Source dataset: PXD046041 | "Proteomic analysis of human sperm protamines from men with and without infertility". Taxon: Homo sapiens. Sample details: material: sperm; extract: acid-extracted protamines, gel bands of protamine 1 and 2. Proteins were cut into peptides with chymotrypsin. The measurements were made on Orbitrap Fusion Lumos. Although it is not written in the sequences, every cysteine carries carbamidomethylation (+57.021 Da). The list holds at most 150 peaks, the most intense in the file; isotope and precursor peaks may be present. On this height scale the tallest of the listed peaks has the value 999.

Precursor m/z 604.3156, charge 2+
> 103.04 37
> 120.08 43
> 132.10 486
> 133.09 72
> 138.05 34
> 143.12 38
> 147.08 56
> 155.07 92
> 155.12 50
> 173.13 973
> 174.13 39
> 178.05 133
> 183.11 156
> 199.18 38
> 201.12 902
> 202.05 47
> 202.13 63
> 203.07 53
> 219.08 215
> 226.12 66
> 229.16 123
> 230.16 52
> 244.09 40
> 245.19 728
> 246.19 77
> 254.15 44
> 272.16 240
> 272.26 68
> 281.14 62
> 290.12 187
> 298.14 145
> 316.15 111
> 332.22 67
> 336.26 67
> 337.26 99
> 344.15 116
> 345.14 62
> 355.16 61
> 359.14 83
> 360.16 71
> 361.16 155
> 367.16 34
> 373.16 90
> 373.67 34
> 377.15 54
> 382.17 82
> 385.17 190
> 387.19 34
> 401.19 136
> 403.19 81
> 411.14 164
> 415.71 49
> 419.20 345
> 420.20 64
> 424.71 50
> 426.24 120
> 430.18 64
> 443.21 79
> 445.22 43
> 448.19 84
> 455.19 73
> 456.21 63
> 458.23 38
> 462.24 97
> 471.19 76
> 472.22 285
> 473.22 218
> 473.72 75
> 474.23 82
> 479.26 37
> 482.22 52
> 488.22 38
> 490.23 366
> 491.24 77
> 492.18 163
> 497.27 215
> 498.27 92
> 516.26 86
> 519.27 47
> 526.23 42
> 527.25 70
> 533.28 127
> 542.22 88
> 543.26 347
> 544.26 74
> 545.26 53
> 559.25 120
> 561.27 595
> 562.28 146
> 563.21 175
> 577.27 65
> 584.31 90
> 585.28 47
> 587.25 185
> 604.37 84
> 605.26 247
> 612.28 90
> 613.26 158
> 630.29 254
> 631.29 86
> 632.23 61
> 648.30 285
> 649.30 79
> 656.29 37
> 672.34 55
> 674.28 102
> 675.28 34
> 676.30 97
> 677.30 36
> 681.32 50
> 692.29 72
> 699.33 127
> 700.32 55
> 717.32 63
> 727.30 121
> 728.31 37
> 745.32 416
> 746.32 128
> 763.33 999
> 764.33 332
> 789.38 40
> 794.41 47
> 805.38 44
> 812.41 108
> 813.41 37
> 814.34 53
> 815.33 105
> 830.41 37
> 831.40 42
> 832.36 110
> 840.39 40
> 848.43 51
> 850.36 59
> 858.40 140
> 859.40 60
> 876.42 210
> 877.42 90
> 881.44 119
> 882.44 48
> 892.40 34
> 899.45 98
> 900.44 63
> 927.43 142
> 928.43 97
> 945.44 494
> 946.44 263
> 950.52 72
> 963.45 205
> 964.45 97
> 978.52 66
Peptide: SLAM(ox)AASDISLL - 0.99
Mods: oxidation on M4 | Chemical formula: C51H90N12O19S | Precursor mass error: +0.0 ppm | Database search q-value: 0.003 | Observed mass: 1206.617 Da
Marked peaks: y1 at 132.10 | a2 at 173.13 | a2 13C at 174.13 | b2-18 at 183.11 | b2 at 201.12 | b2 13C at 202.13 | internal-SD at 203.07 | internal-AM(ox) at 219.08 | y2 at 245.19 | y2 13C at 246.19 | b3-18 at 254.15 | b3 at 272.16 | internal-AM(ox)A at 290.12 | internal-SDI-18 at 298.14 | internal-SDI at 316.15 | y3 at 332.22 | internal-AASD at 345.14 | internal-AM(ox)AA at 361.16 | internal-M(ox)AAS at 377.15 | internal-ASDI at 387.19 | b4-18 at 401.19 | internal-SDIS at 403.19 | b4 at 419.20 | b4 13C at 420.20 | b5-64 at 426.24 | a5 at 462.24 | b5-18 at 472.22 | b5 at 490.23 | b5 13C at 491.24 | b6-64 at 497.27 | a6 at 533.28 | b6-18 at 543.26 | b6-18 13C at 544.26 | b6 at 561.27 | b6 13C at 562.28 | b7-64 at 584.31 | b7-18 at 630.29 | b7-18 13C at 631.29 | b7 at 648.30 | b7 13C at 649.30 | b8-64 at 699.33 | b8-18 at 745.32 | b8-18 13C at 746.32 | b8 at 763.33 | b8 13C at 764.33 | b9-64 at 812.41 | b9-64 13C at 813.41 | b9-18 at 858.40 | b9-18 13C at 859.40 | b9 at 876.42 | b9 13C at 877.42 | b10-64 at 899.45 | b10-18 at 945.44 | b10-18 13C at 946.44 | b10 at 963.45 | b10 13C at 964.45